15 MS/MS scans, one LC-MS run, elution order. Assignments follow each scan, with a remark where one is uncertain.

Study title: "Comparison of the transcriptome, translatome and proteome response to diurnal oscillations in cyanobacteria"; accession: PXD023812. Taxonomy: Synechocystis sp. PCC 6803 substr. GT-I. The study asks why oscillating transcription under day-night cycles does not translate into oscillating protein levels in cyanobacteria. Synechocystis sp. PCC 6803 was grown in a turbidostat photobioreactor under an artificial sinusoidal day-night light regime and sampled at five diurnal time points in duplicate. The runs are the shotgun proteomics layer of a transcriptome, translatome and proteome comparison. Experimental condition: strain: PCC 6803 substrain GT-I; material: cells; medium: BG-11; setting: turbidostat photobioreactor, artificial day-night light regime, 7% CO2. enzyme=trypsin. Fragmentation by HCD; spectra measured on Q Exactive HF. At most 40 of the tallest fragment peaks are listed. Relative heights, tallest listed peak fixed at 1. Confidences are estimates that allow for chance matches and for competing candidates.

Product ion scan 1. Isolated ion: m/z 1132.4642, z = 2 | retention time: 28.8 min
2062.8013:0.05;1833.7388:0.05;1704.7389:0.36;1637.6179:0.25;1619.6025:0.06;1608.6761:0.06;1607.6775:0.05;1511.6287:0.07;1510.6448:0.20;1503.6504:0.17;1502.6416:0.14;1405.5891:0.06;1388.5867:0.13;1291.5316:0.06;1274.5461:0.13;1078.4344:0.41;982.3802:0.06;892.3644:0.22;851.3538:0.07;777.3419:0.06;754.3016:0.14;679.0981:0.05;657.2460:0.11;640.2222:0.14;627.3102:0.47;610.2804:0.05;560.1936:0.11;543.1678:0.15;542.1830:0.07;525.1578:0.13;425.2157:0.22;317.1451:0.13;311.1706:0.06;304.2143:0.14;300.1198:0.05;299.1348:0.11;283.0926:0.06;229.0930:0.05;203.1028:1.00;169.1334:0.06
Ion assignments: -
Possible peptides: not identified

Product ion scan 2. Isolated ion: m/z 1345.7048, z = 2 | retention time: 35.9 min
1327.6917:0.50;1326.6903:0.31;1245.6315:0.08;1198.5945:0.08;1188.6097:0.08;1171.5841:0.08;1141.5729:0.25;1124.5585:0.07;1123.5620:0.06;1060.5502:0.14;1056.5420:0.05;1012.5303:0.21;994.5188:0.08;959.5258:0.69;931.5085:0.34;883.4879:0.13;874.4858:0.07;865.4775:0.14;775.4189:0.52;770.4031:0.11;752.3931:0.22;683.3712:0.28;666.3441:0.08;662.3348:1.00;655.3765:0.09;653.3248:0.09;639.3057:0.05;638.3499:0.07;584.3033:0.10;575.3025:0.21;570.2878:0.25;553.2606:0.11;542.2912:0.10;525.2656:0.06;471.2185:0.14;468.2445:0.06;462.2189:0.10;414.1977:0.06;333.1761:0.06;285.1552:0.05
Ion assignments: -
Possible peptides: no peptide assigned

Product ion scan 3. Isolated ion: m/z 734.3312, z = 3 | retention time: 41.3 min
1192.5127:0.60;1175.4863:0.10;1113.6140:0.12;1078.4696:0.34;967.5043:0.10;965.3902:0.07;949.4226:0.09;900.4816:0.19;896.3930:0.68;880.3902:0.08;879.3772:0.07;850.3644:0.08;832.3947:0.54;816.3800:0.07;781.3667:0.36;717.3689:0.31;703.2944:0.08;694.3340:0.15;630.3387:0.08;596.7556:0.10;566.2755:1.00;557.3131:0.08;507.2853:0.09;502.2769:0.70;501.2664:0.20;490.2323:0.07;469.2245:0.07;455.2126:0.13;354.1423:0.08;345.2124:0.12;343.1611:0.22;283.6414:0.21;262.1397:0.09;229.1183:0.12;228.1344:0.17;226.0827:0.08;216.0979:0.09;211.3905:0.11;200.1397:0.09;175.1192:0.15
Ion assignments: -
Possible peptides: no confident match

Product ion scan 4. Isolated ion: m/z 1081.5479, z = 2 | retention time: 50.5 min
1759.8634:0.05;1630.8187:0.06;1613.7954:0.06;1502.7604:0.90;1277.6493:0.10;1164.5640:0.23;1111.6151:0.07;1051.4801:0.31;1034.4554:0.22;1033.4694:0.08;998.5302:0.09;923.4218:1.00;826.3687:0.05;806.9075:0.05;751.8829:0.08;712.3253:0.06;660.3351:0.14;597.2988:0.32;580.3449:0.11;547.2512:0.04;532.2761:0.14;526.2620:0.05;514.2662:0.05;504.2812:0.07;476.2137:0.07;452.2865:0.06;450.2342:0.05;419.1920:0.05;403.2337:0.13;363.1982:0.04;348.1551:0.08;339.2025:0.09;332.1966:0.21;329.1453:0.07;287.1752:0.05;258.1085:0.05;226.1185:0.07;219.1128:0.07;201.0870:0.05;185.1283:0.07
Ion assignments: -
Possible peptides: no confident match

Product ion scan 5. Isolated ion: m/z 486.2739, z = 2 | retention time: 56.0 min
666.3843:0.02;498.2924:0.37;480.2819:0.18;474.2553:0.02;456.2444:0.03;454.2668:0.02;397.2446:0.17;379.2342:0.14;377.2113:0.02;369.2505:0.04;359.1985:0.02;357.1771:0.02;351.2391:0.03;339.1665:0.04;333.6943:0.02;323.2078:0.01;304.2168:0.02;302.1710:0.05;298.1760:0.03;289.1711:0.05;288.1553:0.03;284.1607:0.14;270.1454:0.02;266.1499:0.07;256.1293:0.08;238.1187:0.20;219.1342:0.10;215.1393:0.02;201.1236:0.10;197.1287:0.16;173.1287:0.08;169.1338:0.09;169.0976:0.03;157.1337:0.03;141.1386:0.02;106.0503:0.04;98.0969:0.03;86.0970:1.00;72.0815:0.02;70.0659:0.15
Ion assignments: {"72.0815": "V immonium", "86.0970": "L/I immonium", "157.1337": "a2", "351.2391": "b4-H2O", "357.1771": "int. AGID", "369.2505": "b4", "456.2444": "y5-H2O", "474.2553": "y5", "480.2819": "b5-H2O", "498.2924": "b5"}
Possible peptides:
#1 ALLAEAGIDV (confidence 0.30)

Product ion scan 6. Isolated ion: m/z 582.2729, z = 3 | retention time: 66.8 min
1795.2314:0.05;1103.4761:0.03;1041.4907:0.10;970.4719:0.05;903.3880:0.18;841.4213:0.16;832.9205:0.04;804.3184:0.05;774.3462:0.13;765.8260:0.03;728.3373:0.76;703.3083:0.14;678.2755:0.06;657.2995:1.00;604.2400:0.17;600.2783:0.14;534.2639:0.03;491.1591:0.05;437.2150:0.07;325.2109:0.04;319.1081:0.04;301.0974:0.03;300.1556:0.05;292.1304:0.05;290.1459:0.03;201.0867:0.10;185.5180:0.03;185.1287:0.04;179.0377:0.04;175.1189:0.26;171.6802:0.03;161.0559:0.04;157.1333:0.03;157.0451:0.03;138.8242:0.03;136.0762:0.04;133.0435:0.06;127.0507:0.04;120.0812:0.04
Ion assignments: {"120.0812": "F immonium", "133.0435": "C(cam) immonium", "136.0762": "Y immonium", "157.1333": "int. AI-CO", "175.1189": "y1", "185.1287": "int. AI", "201.0867": "int. AE", "290.1459": "y2", "292.1304": "y4-NH3^2", "300.1556": "int. VAE", "301.0974": "int. C(+57.02)SA-H2O", "319.1081": "int. C(+57.02)SA", "437.2150": "y3", "491.1591": "b5", "600.2783": "y4", "604.2400": "b6", "657.2995": "y5", "703.3083": "b7", "728.3373": "y6", "774.3462": "b8", "841.4213": "y7", "903.3880": "b9", "970.4719": "y8"}
Possible peptides:
#1 GDC(+57.02)SAIVAEIAGYFDR via the M+1 peak (confidence 0.90)

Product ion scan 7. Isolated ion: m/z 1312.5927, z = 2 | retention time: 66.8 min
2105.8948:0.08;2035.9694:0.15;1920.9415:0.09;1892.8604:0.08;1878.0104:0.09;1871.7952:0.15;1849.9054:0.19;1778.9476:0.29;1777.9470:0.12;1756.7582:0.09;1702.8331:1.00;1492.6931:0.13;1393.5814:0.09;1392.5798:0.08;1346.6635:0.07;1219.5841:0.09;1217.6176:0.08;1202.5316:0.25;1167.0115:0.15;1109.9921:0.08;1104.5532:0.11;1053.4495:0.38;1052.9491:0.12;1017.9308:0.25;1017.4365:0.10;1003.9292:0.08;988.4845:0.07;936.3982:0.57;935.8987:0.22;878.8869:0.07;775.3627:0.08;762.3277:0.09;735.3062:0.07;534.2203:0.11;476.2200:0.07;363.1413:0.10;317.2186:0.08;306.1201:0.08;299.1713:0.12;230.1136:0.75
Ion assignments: -
Possible peptides: no confident match
Part of the spectrum fits: EFAQLDAFPIC(+57.02)LDTQDTEEIIR, charge 2, m/z 1312.63; its peaks: b7 775.3627, y9 1104.5532, y10 1219.5841, y12 1492.6931, y14 1702.8331, y15 1849.9054, y16 1920.9415, y17 2035.9694

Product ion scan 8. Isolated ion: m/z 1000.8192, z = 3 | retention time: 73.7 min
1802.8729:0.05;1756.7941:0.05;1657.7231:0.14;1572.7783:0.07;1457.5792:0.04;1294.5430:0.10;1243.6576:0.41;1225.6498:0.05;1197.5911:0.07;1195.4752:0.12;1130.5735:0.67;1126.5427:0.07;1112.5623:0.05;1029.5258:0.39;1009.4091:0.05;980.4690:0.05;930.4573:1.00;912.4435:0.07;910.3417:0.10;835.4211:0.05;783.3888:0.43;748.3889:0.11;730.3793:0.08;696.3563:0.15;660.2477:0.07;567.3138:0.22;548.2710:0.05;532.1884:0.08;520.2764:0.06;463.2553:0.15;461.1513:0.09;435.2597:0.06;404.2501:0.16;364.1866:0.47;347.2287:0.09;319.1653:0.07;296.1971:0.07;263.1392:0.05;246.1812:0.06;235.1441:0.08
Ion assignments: -
Possible peptides: no confident match

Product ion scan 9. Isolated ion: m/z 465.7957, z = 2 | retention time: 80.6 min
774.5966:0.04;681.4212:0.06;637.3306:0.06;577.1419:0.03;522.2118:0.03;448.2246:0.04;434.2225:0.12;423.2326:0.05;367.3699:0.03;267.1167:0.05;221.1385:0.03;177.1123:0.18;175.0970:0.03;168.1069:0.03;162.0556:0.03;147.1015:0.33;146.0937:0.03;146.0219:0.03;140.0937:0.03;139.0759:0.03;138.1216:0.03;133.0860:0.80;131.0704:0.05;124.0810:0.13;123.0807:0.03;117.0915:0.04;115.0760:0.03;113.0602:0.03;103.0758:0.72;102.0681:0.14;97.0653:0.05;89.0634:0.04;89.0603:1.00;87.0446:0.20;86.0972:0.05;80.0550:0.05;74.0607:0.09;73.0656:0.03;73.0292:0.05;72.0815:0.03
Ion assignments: -
Possible peptides: not identified

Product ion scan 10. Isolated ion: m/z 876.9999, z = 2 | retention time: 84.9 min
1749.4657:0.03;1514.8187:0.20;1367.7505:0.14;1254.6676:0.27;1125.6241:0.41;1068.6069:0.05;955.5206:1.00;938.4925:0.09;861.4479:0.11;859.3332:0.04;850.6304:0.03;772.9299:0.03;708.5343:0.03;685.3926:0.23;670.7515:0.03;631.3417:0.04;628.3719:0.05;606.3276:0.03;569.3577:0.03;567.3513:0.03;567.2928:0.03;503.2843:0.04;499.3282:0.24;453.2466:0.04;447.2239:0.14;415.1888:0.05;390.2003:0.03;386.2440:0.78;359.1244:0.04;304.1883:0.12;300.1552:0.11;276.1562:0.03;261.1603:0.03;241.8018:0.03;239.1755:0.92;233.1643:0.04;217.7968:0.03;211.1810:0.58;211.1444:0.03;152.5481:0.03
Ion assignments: -
Possible peptides: unidentified

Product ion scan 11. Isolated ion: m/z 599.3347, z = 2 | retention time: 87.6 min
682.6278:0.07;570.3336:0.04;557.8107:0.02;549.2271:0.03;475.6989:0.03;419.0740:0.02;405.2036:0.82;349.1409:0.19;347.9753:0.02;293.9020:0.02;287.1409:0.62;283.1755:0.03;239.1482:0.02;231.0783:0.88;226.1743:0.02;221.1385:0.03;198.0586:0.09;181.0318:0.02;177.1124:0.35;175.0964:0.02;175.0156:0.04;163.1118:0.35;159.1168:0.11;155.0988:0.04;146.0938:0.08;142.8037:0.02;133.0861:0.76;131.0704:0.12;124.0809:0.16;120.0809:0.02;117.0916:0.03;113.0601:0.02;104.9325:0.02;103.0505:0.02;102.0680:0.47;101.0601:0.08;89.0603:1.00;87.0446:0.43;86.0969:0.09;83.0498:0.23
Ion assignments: -
Possible peptides: unidentified

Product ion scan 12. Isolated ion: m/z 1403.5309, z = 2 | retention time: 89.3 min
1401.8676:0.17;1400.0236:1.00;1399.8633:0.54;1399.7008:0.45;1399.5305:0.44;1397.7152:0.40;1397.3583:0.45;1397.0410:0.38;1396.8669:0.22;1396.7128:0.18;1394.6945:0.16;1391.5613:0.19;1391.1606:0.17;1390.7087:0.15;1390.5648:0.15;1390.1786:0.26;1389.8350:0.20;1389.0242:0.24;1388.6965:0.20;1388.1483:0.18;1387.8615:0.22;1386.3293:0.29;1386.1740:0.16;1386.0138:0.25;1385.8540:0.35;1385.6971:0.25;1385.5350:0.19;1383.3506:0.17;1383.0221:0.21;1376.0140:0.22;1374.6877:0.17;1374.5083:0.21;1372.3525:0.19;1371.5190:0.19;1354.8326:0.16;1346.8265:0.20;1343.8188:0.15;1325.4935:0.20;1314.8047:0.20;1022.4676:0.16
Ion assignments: -
Possible peptides: unassigned

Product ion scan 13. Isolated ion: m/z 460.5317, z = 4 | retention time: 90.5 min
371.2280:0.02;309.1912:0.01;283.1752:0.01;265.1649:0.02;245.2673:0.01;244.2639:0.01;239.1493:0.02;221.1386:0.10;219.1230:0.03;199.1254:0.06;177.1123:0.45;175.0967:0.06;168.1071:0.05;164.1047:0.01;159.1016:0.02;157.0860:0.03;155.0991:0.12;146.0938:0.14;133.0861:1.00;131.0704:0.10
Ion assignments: -
Possible peptides: unassigned

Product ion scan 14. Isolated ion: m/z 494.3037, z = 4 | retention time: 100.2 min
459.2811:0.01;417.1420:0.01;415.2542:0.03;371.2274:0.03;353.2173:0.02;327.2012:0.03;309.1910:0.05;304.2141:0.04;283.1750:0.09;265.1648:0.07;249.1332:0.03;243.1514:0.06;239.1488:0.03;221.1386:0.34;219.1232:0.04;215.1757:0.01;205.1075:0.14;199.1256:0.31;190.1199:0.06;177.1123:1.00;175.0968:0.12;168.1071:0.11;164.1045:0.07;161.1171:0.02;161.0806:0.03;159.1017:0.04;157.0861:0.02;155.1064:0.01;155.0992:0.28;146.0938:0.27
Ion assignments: -
Possible peptides: none found

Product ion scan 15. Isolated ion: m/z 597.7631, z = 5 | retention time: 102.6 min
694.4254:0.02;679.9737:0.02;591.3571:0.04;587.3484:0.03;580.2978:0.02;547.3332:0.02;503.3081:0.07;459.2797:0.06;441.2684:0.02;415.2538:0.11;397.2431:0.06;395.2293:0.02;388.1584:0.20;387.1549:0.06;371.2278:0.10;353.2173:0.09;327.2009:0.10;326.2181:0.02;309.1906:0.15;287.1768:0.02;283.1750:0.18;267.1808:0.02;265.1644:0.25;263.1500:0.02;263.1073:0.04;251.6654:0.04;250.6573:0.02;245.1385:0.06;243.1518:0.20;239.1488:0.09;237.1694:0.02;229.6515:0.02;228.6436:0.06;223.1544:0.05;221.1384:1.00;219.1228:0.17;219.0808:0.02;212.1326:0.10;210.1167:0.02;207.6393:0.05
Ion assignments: -
Possible peptides: unknown